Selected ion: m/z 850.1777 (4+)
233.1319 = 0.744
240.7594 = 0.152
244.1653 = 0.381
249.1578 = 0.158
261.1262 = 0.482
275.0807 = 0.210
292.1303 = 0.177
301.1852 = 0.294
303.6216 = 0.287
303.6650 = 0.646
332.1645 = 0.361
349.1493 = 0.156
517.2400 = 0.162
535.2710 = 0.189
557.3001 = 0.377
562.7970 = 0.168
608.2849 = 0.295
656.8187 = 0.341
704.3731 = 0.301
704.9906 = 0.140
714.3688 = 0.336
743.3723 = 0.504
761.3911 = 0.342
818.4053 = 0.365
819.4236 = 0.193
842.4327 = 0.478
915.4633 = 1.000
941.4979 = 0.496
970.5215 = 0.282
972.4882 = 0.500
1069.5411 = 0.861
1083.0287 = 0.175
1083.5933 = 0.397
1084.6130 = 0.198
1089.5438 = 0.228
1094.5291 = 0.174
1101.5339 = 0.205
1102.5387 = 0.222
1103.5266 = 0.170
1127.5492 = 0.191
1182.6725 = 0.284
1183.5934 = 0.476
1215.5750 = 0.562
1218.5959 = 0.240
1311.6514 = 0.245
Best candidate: RK(+58.01)ELEQVC(+57.02)NPIISGLYQGAGGPGPGGFGAQGPK
Confidence in the match: 65%
Runners-up: n/a
Precursor neutral mass: 3396.682 Da
Peak identities:
y2	244.17
y3	301.19
y6	557.30
y7	704.37
y8	761.39
y9	818.41
y10	915.46
y11	972.49
y12	1069.54
y12^2	535.27
y14	1183.59
y16	1311.65
b5	714.37
b6	842.43
b7	941.50
b8	1101.53
b9	1215.58
b9^2	608.28
b10^2	656.82
b20-18^2	1127.55
int(C(+57.02)N)	275.08
int(YQ)	292.13
int(YQG)	349.15
b8 iso1	1102.54

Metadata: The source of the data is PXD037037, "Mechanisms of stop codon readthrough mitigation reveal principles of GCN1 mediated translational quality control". The study's record names Caenorhabditis elegans and Homo sapiens. Digestion was done with trypsin. Peptides were fragmented with HCD and the spectra were recorded on Q Exactive HF.